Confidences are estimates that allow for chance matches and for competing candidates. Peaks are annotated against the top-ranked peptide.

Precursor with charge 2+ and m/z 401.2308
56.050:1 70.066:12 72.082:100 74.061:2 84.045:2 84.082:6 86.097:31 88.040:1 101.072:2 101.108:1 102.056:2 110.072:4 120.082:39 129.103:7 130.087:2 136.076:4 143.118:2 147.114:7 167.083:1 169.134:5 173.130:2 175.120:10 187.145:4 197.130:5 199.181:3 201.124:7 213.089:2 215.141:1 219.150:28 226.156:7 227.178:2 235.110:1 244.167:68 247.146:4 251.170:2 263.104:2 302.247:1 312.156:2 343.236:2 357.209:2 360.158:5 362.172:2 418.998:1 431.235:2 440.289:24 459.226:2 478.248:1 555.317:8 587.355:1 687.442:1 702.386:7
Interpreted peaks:
70.066: Imm-P
72.082: Imm-V
84.082: Imm-K-17
88.040: Imm-D
101.108: Imm-K
120.082: Imm-F
129.103: y1-18
130.087: y1-17
147.114: y1
169.134: internal PV-28
197.130: internal PV
213.089: internal DP
219.150: a2
226.156: y2-18
235.110: internal FD-28
244.167: y2
247.146: b2
263.104: internal FD
312.156: internal DPV
343.236: y3
360.158: internal FDP
362.172: b3
431.235: a4
440.289: y4
459.226: b4
555.317: y5
702.386: y6
Peptide: VFDPVPK, 0.99
Formula: C39H60N8O10; Precursor mass error: +4.7 ppm; Intensity explained: 80%; Backbone bonds with an ion: 6 of 6; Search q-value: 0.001; Residues whose order the peaks leave open: none

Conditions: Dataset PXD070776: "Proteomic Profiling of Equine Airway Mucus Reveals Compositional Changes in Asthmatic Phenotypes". This one is from Equus caballus. The study asks how the protein composition of airway mucus changes in equine asthma. Mucus was isolated from bronchoalveolar lavage fluid of healthy horses and of horses with mild to moderate or severe asthma, mostly in technical triplicate, and quantified by label-free proteomics. Sample details: material: airway mucus from bronchoalveolar lavage fluid; extract: Alcian Blue precipitated mucus pellet, FASP tryptic digest. The peptides come from proteins digested with trypsin. Run on Q Exactive HF, fragmented with HCD.